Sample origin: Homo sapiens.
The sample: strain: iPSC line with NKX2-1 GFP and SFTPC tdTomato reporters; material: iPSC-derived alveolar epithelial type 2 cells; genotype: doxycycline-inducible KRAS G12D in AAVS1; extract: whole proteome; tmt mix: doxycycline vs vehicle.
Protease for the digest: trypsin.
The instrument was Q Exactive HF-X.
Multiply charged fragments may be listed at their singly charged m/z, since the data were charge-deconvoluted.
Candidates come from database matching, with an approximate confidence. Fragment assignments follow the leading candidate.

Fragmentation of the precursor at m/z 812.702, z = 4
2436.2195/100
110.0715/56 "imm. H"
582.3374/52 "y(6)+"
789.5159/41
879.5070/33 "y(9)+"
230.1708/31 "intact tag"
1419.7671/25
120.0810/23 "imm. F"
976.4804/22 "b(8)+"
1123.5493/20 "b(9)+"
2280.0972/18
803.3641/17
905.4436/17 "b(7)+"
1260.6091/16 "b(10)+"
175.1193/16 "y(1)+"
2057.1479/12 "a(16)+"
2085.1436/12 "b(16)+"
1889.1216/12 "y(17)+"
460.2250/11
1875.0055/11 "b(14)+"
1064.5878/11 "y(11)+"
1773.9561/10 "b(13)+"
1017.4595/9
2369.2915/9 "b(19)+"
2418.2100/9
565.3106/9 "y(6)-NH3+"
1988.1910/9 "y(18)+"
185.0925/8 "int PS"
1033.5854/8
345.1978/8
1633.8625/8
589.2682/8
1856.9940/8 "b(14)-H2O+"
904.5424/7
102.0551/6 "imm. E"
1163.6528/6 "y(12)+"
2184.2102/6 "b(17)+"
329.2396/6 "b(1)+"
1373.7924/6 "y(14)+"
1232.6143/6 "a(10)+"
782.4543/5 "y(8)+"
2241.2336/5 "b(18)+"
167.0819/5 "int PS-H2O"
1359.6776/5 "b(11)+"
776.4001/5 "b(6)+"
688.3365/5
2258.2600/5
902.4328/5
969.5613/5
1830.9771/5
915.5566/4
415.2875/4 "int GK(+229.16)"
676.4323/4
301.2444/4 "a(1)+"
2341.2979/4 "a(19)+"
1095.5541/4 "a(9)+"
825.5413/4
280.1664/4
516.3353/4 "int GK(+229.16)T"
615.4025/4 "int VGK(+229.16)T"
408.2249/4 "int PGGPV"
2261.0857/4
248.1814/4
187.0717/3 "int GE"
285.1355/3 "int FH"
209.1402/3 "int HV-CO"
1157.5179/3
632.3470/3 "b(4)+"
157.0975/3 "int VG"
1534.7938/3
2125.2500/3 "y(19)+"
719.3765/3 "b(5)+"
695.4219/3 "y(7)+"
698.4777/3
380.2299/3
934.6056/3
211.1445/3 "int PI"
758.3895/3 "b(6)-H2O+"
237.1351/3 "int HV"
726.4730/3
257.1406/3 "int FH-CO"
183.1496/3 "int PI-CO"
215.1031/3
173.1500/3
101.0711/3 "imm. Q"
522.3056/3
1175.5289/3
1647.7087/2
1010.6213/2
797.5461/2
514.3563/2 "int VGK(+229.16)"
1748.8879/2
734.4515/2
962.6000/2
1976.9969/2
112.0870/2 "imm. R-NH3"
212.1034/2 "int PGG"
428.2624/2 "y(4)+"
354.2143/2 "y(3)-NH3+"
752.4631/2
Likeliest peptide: (+229.16)-VESSSGEAFHVGK(+229.16)TPIVGQPSIPGGPVR (99%)
Modifications: a TMT 6/10/11-plex tag on the N-terminus and a TMT 6/10/11-plex tag on K13 | Theoretical neutral mass: 3246.7767 Da | Explained intensity: 60% | From protein: Alpha-2-HS-glycoprotein (AHSG, P12763) | Location: 321-348 | Species: Bos taurus | Precursor neutral mass: 3246.779 Da | Peptide ends: one end was not made by the enzyme | Order taken from the database: E2-S4, G12-K13, P15-I16, P23-G24, G25-V27